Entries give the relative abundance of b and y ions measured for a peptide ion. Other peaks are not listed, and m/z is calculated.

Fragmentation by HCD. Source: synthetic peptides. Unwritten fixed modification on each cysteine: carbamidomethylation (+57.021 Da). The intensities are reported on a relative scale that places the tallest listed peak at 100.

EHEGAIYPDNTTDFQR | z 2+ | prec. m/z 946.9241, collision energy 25
175.119	3	y1
267.109	29	b2
303.178	3	y2
396.151	19	b3
450.246	10	y3
453.173	5	b4
524.210	28	b5
637.294	44	b6
767.368	3	y6
800.357	46	b7
881.411	9	y7
882.403	12	y15++
897.410	2	b8
996.438	2	y8
1012.437	3	b9
1093.491	100	y9
1256.554	86	y10
1369.638	26	y11
1440.675	9	y12
1443.602	6	b13
1497.697	25	y13
1626.740	27	y14

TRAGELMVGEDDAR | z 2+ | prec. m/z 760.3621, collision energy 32
175.119	12	y1
246.156	100	y2
361.183	12	y3
515.257	6	b5
761.342	19	y7
1005.467	6	y9
1044.514	6	b10
1159.541	12	b11
1262.568	6	y12
1274.568	62	b12

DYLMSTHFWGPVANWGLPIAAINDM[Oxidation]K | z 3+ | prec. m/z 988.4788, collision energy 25
279.098	2	b2
294.148	2	y2
392.182	2	b3
494.760	11	y9++
523.218	3	y4
636.302	2	y5
668.295	1	b11++
707.339	3	y6
753.348	2	b13++
778.376	8	y7
810.369	2	b14++
863.453	2	y16++
891.460	2	y8
891.964	1	y17++
903.409	7	b15++
931.920	6	b16++
988.513	100	y9
995.429	2	b8
1101.597	2	y10
1129.049	1	b20++
1158.619	10	y11
1181.508	6	b9
1238.530	4	b10
1344.698	2	y12
1434.651	3	b12
1458.741	1	y13
1505.688	3	b13
1619.731	4	b14
1975.916	3	b17

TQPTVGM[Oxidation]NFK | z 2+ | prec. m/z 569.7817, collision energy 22
230.114	83	b2
455.229	94	y8++
612.281	5	y5
711.349	3	y6
812.397	2	y7
909.450	100	y8

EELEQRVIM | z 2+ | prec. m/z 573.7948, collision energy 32
150.058	55	y1
259.092	60	b2
263.142	19	y2
372.177	6	b3
393.193	7	b6++
442.727	5	b7++
518.312	26	y4
646.370	95	y5
775.413	100	y6
785.379	25	b6
884.447	38	b7
888.497	97	y7
997.531	14	b8
1017.540	8	y8

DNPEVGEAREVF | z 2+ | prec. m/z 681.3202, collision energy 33
166.086	18	y1
230.077	35	b2
265.155	3	y2
327.130	9	b3
456.173	17	b4
550.298	7	y4
555.241	2	b5
566.785	43	y10++
621.336	32	y5
750.378	10	y6
807.400	100	y7
906.468	60	y8
1035.510	21	y9
1097.486	3	b10
1132.563	19	y10

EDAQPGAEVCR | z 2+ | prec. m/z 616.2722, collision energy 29
175.119	3	y1
245.077	9	b2
316.114	5	b3
335.150	3	y2
394.690	17	y7++
434.218	4	y3
444.173	5	b4
563.261	5	y4
634.298	2	y5
691.319	7	y6
788.372	100	y7
916.431	2	y8
987.468	2	y9

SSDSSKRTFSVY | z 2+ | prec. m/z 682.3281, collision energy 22
175.071	3	b2
182.081	6	y1
281.150	5	y2
290.098	3	b3
368.182	2	y3
377.130	2	b4
464.162	1	b5
494.267	1	y8++
498.741	6	b9++
537.783	21	y9++
542.257	16	b10++
591.791	100	b11++
595.296	13	y10++
638.812	5	y11++
748.358	2	b7
772.399	5	y6
849.406	2	b8
900.494	2	y7
987.526	2	y8
996.474	4	b9
1083.506	3	b10
1182.575	2	b11

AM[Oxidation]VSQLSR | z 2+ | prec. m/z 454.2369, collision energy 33
175.119	14	y1
219.080	40	b2
262.151	9	y2
318.148	4	b3
375.235	10	y3
418.718	2	y7++
503.294	15	y4
590.326	80	y5
689.394	100	y6

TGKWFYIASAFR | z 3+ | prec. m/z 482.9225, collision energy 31
159.076	4	b2
175.119	7	y1
287.171	5	b3
322.187	6	y2
392.195	4	b6++
393.224	13	y3
473.251	4	b4
480.257	56	y4
551.294	100	y5
620.319	12	b5
664.378	21	y6
783.382	39	b6
827.441	2	y7
896.466	5	b7

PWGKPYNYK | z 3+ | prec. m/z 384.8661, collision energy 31
147.113	31	y1
284.139	14	b2
310.176	16	y2
341.161	7	b3
342.671	20	y5++
365.190	2	b6++
406.719	5	y6++
424.219	22	y3
469.256	5	b4
528.269	12	y8++
587.282	23	y4
684.335	100	y5
812.430	5	y6
869.452	19	y7

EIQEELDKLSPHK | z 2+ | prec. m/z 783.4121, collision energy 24
147.113	27	y1
243.134	13	b2
284.172	37	y2
371.193	24	b3
381.224	100	y3
468.257	78	y4
500.235	9	b4
581.341	34	y5
629.278	22	b5
662.349	96	y11++
709.436	68	y6
710.359	71	b12++
718.891	42	y12++
742.362	21	b6
824.462	35	y7
857.389	31	b7
937.547	45	y8
985.484	15	b8
1066.589	33	y9
1098.568	60	b9
1185.600	76	b10
1195.632	61	y10
1282.652	14	b11
1323.690	22	y11